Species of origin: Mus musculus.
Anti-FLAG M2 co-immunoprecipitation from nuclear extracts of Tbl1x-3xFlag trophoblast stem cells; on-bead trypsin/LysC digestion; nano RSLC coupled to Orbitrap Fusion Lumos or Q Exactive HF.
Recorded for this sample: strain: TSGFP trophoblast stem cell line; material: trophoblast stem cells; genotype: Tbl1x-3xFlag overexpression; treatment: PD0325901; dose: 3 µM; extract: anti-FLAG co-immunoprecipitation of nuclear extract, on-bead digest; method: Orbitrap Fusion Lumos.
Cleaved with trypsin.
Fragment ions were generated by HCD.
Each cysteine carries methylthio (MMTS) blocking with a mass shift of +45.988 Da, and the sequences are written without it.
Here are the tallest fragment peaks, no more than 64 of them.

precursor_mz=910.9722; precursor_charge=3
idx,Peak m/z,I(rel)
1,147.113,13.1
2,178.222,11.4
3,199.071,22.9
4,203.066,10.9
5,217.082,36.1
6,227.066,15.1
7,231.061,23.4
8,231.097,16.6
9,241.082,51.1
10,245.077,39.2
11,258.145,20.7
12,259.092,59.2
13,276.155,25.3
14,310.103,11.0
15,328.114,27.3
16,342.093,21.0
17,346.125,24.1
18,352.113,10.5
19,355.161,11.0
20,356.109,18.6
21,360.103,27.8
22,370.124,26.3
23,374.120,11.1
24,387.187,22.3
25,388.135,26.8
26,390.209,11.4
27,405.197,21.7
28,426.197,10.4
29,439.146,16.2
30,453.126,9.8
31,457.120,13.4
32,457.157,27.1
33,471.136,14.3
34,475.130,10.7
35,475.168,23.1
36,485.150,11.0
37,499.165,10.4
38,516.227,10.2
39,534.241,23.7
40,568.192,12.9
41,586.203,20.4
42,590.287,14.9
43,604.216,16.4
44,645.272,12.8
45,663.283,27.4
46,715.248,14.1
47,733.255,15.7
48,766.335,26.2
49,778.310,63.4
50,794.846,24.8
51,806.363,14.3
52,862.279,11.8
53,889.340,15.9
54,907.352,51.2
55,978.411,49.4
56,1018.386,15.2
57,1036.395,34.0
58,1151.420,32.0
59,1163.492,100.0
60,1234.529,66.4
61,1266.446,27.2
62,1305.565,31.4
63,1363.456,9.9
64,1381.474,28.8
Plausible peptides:
- EESEEEEEDDEDDDEEDEEEEK (prob. 0.99)
Monoisotopic mass: 2729.8955 Da; Precursor mass error: -0.3 ppm; Matched intensity: 67%
Peaks accounted for: {"147.113": "y_1", "199.071": "internal-ES-18", "203.066": "internal-DD-28", "217.082": "internal-ES", "227.066": "internal-ED-18", "231.061": "internal-DD", "231.097": "a_2", "241.082": "b_2-18", "245.077": "internal-ED", "258.145": "y_2-18", "259.092": "b_2", "276.155": "y_2", "328.114": "b_3-18", "342.093": "internal-EDD-18", "346.125": "b_3", "356.109": "internal-EED-18", "360.103": "internal-EDD", "370.124": "internal-EEE-18", "374.120": "internal-EED", "387.187": "y_3-18", "388.135": "internal-EEE", "405.197": "y_3", "457.157": "b_4-18", "475.130": "internal-DDED", "475.168": "b_4", "516.227": "y_4-18", "534.241": "y_4", "586.203": "b_5-18", "645.272": "y_5-18", "663.283": "y_5", "715.248": "b_6-18", "733.255": "b_6", "778.310": "y_6", "889.340": "y_7-18", "907.352": "y_7", "1018.386": "y_8-18", "1036.395": "y_8", "1151.420": "y_9", "1266.446": "y_10", "1363.456": "y_11-18", "1381.474": "y_11"}
Likely co-fragmented peptide: YAGPEAAGQGDTDAEAGSR, 2+, precursor 911.90. Ions: y_4 390.209, y_6 590.287, y_8 806.363, y_10 978.411, y_12 1163.492, y_13 1234.529, y_14 1305.565